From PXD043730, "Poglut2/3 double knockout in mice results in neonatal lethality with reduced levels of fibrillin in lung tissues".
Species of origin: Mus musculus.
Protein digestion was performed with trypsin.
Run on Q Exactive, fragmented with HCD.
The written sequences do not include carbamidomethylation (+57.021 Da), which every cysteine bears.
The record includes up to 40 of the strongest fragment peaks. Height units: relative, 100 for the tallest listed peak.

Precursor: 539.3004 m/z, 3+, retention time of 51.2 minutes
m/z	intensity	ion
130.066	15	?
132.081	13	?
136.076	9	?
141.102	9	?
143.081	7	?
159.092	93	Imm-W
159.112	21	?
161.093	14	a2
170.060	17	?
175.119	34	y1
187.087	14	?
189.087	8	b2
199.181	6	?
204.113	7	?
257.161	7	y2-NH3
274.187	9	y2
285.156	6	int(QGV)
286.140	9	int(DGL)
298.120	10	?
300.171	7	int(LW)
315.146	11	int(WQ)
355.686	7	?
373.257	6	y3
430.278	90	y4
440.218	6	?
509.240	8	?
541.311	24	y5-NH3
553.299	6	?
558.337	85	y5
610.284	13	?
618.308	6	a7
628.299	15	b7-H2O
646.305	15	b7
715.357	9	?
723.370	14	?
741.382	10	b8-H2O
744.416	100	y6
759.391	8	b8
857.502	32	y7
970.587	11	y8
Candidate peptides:
1. TSTADGLLLWQGVVR - 0.99
Chemical formula: C72H118N20O22; Calculated monoisotopic mass: 1614.8730 Da; Mass error: +4.0 ppm; Explained intensity: 76%; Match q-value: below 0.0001; Organism: Mus musculus; Precursor neutral mass: 1614.879 Da; Residues whose order the peaks leave open: T1-S2, T3-L7